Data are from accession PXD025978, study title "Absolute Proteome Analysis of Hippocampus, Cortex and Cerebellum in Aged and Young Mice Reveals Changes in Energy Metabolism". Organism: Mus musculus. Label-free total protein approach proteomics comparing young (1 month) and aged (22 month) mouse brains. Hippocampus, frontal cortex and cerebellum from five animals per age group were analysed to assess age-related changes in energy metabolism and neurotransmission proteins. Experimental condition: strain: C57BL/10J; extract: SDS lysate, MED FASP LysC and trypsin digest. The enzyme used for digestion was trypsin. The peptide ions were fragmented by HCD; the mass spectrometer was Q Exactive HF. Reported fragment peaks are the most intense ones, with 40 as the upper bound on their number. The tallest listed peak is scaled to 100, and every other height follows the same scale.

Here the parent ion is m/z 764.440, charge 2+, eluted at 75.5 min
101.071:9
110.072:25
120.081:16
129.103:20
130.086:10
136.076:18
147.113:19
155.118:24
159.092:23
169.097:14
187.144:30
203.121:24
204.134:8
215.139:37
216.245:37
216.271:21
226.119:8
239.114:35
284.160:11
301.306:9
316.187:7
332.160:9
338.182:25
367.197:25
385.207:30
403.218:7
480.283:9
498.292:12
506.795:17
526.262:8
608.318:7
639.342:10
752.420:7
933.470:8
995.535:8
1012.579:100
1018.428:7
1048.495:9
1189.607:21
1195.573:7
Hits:
- TLTSIPQTQALLNK, probable
Mods: none; Formula: C67H118N18O22; Calculated mass: 1526.8668 Da; Share of listed intensity explained: 43%; Bonds covered: 5 of 13; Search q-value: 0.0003; Protein match: SEC24 homolog B, COPII coat complex component (Sec24b, Q80ZX0); Protein positions: 546-559; Precursor neutral mass: 1526.865 Da; Order not fixed by the main ion series: T1-L2, P6-N13
Marked peaks: 101.071: Q immonium; 129.103: y1-18; 130.086: y1-17; 147.113: y1; 187.144: a2; 215.139: b2; 316.187: b3; 385.207: b4-18; 403.218: b4; 498.292: b5-18; 506.795: y9(2+); 526.262: internal PQTQA; 639.342: internal PQTQAL; 1012.579: y9